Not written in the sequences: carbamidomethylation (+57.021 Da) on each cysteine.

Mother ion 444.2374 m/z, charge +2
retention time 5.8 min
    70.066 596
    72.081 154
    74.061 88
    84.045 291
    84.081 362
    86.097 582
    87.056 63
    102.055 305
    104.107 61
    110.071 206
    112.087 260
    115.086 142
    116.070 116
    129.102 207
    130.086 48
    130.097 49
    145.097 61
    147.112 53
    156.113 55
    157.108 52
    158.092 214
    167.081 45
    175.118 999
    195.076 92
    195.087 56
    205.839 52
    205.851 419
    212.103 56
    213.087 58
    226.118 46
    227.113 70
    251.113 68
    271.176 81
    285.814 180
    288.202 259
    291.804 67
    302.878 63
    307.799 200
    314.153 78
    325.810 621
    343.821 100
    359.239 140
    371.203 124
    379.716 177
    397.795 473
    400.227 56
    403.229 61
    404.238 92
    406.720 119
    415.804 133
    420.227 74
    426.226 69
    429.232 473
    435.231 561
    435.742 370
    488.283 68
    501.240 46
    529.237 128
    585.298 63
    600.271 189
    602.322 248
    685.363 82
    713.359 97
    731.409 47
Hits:
  RENEALR | 0.50
  RENEAIR | 0.50
The I/L forms fit the peaks equally well.
Identified fragments for the leading candidate:
* 175.118 = y1
* 288.202 = y2
* 359.239 = y3
* 488.283 = y4
* 602.322 = y5
* 529.237 = b4
* 600.271 = b5
* 713.359 = b6
* 157.108 = y1-H2O
* 158.092 = y1-NH3
* 271.176 = y2-NH3
* 585.298 = y5-NH3
* 501.240 = a4
* 685.363 = a6
* 435.231 = prec-H2O^2
* 84.045 = imm E-H2O
* 86.097 = imm L/I
* 87.056 = imm N
* 102.055 = imm E
* 112.087 = imm R-NH3

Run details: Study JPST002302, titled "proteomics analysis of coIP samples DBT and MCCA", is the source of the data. Sampled organism(s): Mus musculus. Experimental condition: treatment: anti-MCCA antibody pull-down. Proteins were subjected to digestion with trypsin. The spectra come from Q Exactive, and fragmentation was by HCD.